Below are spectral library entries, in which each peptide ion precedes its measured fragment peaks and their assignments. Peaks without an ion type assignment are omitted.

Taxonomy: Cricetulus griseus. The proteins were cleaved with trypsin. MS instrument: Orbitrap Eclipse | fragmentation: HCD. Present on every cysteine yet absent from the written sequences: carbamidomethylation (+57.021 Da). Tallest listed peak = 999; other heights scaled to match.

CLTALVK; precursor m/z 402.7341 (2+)
[86.096 844] <Imm-L/I>
[129.102 389] <y1-H2O>
[130.086 268] <y1-NH3>
[133.043 316] <a1>
[147.112 527] <y1>
[246.126 999] <a2>
[246.177 229] <y2>
[274.122 149] <b2>
[286.177 249] <internal-LTA>
[359.268 112] <y3>
[393.734 142] <parent-H2O++>
[394.230 115] <parent-NH3++>
[428.196 90] <b4-H2O>
[430.301 142] <y4>
[531.350 775] <y5>
[644.427 174] <y6>
Confidence: 99%

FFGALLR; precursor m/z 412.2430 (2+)
[120.080 999] <Imm-F>
[175.118 71] <y1>
[205.097 11] <internal-FG>
[242.149 38] <internal-GAL>
[267.148 328] <a2>
[271.175 26] <y2-NH3>
[288.201 17] <y2>
[295.142 40] <b2>
[338.709 13] <y6++>
[352.162 15] <b3>
[384.262 12] <y3-NH3>
[401.284 31] <y3>
[472.324 38] <y4>
[529.343 712] <y5>
[676.412 219] <y6>
Confidence: 99%